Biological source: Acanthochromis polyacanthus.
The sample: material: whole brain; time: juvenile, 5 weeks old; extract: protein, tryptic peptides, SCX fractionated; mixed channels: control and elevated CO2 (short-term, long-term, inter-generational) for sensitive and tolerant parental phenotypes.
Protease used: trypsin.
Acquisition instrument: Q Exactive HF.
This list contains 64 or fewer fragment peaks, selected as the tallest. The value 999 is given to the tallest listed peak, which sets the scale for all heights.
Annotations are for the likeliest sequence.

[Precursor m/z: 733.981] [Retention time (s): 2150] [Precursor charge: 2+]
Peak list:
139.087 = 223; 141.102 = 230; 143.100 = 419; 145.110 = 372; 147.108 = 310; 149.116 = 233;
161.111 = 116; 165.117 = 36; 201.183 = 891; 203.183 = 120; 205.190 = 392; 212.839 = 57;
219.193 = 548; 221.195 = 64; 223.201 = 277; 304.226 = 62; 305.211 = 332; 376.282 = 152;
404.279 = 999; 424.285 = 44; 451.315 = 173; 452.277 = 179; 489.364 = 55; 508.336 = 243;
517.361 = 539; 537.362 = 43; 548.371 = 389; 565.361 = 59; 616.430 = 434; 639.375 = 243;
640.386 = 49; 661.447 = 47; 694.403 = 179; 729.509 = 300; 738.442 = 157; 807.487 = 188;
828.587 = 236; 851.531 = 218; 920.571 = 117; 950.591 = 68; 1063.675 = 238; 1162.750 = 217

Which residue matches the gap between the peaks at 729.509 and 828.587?
The two peaks differ by 99.078; this matches valine (V), residue mass 99.068.

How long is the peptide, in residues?
It has 8 residues.

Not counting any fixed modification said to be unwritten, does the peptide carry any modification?
Yep: an iTRAQ 8-plex tag on the N-terminus and an iTRAQ 8-plex tag on K8.

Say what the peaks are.
y1 +K[iTRAQ8plex] (451.315), y2 +G (508.336), y3 +M (639.375), y4 +V (738.442), y5 +L (851.531), y6 +V (950.591), y7 +L (1063.675), b1 +[iTRAQ8plex]-V (404.279), b2 +L (517.361), b3 +V (616.430), b4 +L (729.509), b5 +V (828.587), a1 (376.282), a2 (489.364), intact tag (305.211)

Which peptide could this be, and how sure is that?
{"[iTRAQ8plex]-VLVLVMGK[iTRAQ8plex]": 0.99}

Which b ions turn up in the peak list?
b1, b2, b3, b4 and b5.

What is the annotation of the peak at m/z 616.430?
m/z 616.430 is assigned as b3, that is, the first 3 residues (VLV), charge 1+.

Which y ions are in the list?
y1, y2, y3, y4, y5, y6 and y7.